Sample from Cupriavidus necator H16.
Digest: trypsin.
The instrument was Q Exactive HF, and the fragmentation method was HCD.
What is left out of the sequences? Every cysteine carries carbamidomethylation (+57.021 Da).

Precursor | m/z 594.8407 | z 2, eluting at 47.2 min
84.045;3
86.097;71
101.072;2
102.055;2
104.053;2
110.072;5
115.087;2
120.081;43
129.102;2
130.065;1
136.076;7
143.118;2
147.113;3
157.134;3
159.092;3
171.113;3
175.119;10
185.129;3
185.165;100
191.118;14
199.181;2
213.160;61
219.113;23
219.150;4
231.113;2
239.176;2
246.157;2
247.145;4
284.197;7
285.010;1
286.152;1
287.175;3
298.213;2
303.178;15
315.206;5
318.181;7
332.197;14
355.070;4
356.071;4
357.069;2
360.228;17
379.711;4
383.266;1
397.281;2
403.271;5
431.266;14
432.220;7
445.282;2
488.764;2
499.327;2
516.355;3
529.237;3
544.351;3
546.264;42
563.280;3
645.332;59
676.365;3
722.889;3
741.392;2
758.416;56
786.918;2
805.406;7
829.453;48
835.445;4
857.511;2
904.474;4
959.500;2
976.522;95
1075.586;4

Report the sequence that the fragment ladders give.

The precursor at m/z 594.8407 with charge 2+ has a neutral mass of 1187.667 Da.

y series, reading in from the C-terminus, initial value water plus a proton (19.018):
y1 175.119: +156.101 = R
y2 246.157: +71.038 = A
y3 303.178: +57.021 = G
y4 432.220: +129.042 = E
y5 546.264: +114.044 = N
y6 645.332: +99.068 = V
y7 758.416: +113.084 = L/I
y8 829.453: +71.037 = A
y9 976.522: +147.069 = F
y10 1075.586: +99.064 = V
End of the y ladder to MH+: 113.09 = L/I

The b ions, taken from the N-terminus, build up from a proton (1.007):
b2 213.160: +212.153 = a mass that would fit L/I + V
b3 360.228: +147.068 = F
b4 431.266: +71.038 = A
b5 544.351: +113.085 = L/I

The spectrum matches LVFALVNEGAR, whose calculated mass is 1187.666 Da. These steps cannot tell L from I.

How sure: 0.99
Fragment annotation: 175.119 is y(1) +R; 246.157 is y(2) +A; 303.178 is y(3) +G; 432.220 is y(4) +E; 546.264 is y(5) +N; 645.332 is y(6) +V; 758.416 is y(7) +L; 379.711 is y(7)^2; 829.453 is y(8) +A; 976.522 is y(9) +F; 488.764 is y(9)^2; 1075.586 is y(10) +V; 213.160 is b(2) +LV; 360.228 is b(3) +F; 431.266 is b(4) +A; 544.351 is b(5) +L; 286.152 is y(3)-NH3; 529.237 is y(5)-NH3; 741.392 is y(7)-NH3; 959.500 is y(9)-NH3; 185.165 is a(2); 403.271 is a(4); 516.355 is a(5); 157.134 is int. AL-CO; 185.129 is int. AL; 191.118 is int. FA-CO; 219.113 is int. FA; 219.150 is int. VF-CO; 247.145 is int. VF; 284.197 is int. ALV; 318.181 is int. VFA; 332.197 is int. FAL; 84.045 is immonium E-H2O; 86.097 is immonium L/I; 102.055 is immonium E; 120.081 is immonium F